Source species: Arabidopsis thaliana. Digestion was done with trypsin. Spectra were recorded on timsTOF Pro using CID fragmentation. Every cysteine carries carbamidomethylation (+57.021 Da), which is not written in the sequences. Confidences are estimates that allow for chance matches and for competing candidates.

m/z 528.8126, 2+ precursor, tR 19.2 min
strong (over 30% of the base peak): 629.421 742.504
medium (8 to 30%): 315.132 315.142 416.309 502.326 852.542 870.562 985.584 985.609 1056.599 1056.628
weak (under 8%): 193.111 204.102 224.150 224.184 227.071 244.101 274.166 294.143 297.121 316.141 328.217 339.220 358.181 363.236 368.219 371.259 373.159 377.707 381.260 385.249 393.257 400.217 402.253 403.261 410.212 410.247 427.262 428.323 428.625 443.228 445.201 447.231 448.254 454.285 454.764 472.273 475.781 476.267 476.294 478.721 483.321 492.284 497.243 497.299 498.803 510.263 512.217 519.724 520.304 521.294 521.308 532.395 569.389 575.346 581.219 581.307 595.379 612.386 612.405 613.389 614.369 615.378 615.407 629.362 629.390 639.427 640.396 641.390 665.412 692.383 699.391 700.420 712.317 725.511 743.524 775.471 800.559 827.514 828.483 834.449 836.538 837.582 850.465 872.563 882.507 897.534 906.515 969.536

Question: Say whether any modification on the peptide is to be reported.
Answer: Negative.

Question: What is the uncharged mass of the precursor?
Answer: The expression (m/z − 1.00728) × 2 evaluates to 1055.611 Da.

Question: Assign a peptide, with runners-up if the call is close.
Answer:
1. ADQIVNLRK [0.95]

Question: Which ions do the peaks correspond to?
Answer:
  297.121 b(3)-18
  315.132 b(3)
  363.236 y(6)-17^2
  410.212 b(4)-18
  416.309 y(3)
  427.262 y(7)-17^2
  510.263 b(5)-17
  520.304 p-17^2
  612.386 y(5)-17
  629.421 y(5)
  742.504 y(6)
  870.562 y(7)
  985.584 y(8)
  1056.628 p

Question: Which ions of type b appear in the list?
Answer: b3.

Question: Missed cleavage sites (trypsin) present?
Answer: The count is 1, after R8.

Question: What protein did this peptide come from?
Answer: Alpha-glucan phosphorylase 1 (PHS1, Q9LIB2), residues 843 to 851 (not unique: other genes encoding it, 3).